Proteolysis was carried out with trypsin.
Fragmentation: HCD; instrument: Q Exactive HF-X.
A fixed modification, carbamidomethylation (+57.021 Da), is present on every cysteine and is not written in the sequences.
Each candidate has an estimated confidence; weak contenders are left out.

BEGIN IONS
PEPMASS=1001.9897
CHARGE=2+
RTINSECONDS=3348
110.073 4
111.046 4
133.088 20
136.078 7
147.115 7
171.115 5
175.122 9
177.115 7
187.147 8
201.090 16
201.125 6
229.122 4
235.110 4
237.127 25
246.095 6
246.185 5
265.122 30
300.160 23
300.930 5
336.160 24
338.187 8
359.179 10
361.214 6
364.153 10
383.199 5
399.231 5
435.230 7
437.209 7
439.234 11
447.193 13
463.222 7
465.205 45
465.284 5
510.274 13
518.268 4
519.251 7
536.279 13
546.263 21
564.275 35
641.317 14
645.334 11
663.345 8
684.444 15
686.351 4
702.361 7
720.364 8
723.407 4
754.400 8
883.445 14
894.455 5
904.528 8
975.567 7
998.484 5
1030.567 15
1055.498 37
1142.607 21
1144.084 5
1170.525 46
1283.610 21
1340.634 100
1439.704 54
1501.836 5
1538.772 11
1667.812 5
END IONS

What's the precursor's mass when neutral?
From (m/z − 1.00728) × 2 we get 2001.965 Da.

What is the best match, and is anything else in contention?
TYAEVVGLDGDEIMATYR (confidence 0.99)

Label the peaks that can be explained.
m/z 175.122: y1+
m/z 338.187: y2+
m/z 439.234: y3+
m/z 510.274: y4+
m/z 641.317: y5+
m/z 754.400: y6+
m/z 883.445: y7+
m/z 998.484: y8+
m/z 1055.498: y9+
m/z 1170.525: y10+
m/z 1283.610: y11+
m/z 1340.634: y12+
m/z 1439.704: y13+
m/z 1538.772: y14+
m/z 1667.812: y15+
m/z 265.122: b2+
m/z 336.160: b3+
m/z 465.205: b4+
m/z 564.275: b5+
m/z 663.345: b6+
m/z 720.364: b7+
m/z 519.251: y9-H2O++
m/z 447.193: b4-H2O+
m/z 546.263: b5-H2O+
m/z 645.334: b6-H2O+
m/z 702.361: b7-H2O+
m/z 237.127: a2+
m/z 437.209: a4+
m/z 536.279: a5+
m/z 171.115: internal-GL
m/z 201.090: internal-AE
m/z 201.125: internal-EV-CO
m/z 229.122: internal-EV
m/z 235.110: internal-YA
m/z 300.160: internal-AEV
m/z 364.153: internal-YAE
m/z 399.231: internal-AEVV
m/z 463.222: internal-YAEV
m/z 136.078: immonium Y

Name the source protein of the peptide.
Cell shape determination factor (BTBSAS_30149, A0A2X0QLB5, Brochothrix thermosphacta), residues 56 to 73; number of other genes with the same peptide: 1.

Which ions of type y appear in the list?
y1, y2, y3, y4, y5, y6, y7, y8, y9, y10, y11, y12, y13, y14 and y15.

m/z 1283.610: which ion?
Peak at m/z 1283.610, assigned y11+: the last 11 residues (LDGDEIMATYR), charge 1+.